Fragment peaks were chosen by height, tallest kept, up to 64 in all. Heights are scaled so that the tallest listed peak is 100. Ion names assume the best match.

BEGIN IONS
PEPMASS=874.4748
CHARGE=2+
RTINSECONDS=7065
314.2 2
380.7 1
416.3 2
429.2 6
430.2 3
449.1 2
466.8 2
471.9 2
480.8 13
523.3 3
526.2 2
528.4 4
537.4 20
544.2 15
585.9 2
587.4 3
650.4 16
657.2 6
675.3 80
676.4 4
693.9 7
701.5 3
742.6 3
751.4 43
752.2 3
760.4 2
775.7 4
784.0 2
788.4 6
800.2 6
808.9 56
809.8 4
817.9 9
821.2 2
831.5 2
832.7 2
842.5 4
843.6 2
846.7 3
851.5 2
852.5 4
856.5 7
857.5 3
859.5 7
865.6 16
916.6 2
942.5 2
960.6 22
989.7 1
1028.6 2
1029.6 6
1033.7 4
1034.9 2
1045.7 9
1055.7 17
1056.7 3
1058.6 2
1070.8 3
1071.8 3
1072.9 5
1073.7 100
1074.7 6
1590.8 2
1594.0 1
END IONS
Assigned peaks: y4 at 449.1; b6²⁺ at 537.4; b1 at 587.4; b8²⁺ at 650.4; y6-H2O at 657.2; y6 at 675.3; y6 13C at 676.4; b9²⁺ at 693.9; b2 at 701.5; b10²⁺ at 751.4; y7 at 788.4; b11²⁺ at 808.9; b4-NH3 at 842.5; b4-NH3 13C at 843.6; b4 at 859.5; prec-H2O²⁺ at 865.6; b5 at 960.6; y10-H2O at 1029.6; a6 at 1045.7; b6-H2O at 1055.7; b6 at 1073.7; b6 13C at 1074.7
Top candidate: [TMT6plex]-K[TMT6plex]NSATIPESDDL
Match confidence: very likely, 95%
Mods: a TMT 6/10/11-plex tag on the N-terminus and a TMT 6/10/11-plex tag on K1 | Calculated monoisotopic mass: 1746.9405 Da | Precursor mass error: -3.1 ppm | Share of listed intensity explained: 75% | Backbone bonds with an ion: 9 of 11 | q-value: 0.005 | Neutral mass: 1746.935 Da | Order taken from the database: S3-A4, P7-E8

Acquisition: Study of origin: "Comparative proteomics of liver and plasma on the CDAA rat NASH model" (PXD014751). Derived from Rattus norvegicus. Experimental condition: strain: Han Wistar (RjHan:WI); time: 12 weeks on diet; diet: CDAA and CSAA animals mixed in one TMT plex. For digestion, trypsin was used. Acquired on Orbitrap Fusion Lumos with CID. Fragments were measured at unit resolution, so match them within 0.5 m/z.